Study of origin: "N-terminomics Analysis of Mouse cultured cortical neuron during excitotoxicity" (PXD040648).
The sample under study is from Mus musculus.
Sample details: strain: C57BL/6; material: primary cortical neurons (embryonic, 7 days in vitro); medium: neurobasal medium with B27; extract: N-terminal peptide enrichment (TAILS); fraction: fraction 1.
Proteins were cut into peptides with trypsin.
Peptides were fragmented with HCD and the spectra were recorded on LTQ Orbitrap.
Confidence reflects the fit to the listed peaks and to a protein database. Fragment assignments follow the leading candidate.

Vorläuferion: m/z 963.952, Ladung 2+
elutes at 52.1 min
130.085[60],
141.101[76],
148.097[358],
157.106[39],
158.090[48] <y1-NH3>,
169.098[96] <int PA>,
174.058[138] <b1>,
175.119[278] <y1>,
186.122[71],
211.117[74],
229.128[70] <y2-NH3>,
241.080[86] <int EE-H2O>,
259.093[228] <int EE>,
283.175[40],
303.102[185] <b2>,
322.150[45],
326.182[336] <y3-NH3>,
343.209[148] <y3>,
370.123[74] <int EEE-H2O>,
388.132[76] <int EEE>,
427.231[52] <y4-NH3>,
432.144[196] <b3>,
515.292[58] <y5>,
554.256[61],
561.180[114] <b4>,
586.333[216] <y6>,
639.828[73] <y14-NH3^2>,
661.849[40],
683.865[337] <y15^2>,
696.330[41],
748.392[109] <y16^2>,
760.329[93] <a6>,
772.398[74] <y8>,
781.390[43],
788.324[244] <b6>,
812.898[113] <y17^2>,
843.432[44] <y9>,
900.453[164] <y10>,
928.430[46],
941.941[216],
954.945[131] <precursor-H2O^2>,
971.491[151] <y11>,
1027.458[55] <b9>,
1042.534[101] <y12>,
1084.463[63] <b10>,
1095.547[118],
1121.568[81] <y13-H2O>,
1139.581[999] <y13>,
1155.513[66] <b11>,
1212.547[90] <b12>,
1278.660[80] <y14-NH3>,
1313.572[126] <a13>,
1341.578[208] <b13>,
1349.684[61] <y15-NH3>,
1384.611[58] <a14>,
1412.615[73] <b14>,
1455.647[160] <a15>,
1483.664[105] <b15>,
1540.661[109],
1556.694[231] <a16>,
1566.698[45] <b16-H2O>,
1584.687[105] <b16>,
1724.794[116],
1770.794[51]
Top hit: (ac)-MEEEARPAAGAGEAATPAR - 99%
Modified residues: acetylation on the N-terminus
Monoisotopic mass: 1925.8901 Da
Backbone bonds with an ion: 16 of 18
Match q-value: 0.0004
From protein: Potassium/sodium hyperpolarization-activated cyclic nucleotide-gated channel 3 (Hcn3, O88705)
Taxon: Mus musculus
Precursor neutral mass: 1925.889 Da
Stretches of unproven order: A5-R6, P17-A18